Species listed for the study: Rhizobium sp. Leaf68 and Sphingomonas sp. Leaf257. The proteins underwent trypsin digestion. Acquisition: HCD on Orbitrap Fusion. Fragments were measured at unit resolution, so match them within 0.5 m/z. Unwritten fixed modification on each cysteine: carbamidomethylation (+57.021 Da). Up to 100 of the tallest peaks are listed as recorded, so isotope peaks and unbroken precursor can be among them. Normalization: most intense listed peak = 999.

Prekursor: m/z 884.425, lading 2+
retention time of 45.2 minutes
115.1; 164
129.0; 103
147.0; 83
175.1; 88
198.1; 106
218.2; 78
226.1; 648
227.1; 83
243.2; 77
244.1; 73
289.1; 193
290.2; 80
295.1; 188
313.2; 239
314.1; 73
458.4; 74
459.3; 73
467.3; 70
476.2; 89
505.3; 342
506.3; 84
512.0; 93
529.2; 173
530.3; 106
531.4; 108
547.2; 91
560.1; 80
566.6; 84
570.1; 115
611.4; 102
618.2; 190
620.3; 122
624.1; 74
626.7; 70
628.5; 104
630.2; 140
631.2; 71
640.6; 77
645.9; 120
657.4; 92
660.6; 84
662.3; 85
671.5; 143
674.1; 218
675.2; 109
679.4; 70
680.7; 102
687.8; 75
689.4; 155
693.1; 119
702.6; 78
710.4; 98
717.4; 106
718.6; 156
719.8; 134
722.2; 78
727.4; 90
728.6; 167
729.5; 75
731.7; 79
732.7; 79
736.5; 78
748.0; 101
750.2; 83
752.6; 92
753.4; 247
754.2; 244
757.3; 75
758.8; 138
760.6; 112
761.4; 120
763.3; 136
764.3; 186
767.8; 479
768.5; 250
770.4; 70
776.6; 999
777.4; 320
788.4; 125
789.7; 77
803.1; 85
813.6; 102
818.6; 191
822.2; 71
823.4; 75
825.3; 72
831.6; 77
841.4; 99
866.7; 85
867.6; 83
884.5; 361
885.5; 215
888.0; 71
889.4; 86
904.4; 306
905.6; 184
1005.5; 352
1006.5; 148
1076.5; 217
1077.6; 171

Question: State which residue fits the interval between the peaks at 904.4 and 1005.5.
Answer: Observed 101.1, residue mass 101.0, matched to threonine (T).

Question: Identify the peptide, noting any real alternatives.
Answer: {"TDPQSYATSQAITDAAK": "99%"}

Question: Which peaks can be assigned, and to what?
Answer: 147.0 = y1, 218.2 = y2, 289.1 = y3, 505.3 = y5, 618.2 = y6, 689.4 = y7, 904.4 = y9, 1005.5 = y10, 1076.5 = y11, 620.3 = y12(2+), 776.6 = y15(2+), 314.1 = b3, 529.2 = b5, 763.3 = b7, 129.0 = y1-18, 506.3 = y5 iso1, 905.6 = y9 iso1, 1006.5 = y10 iso1, 1077.6 = y11 iso1

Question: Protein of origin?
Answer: Peptidase S9 (NS319_09460, A0A147HY77, Sphingomonas sanguinis), residues 665 to 681 (shared; other genes: 1).

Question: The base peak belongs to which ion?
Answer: m/z 776.6 is assigned as y15(2+), that is, the last 15 residues (PQSYATSQAITDAAK), charge 2+.

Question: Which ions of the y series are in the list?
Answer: y1, y2, y3, y5, y6, y7, y9, y10, y11, y12 and y15.

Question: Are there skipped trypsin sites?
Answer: The peptide contains none.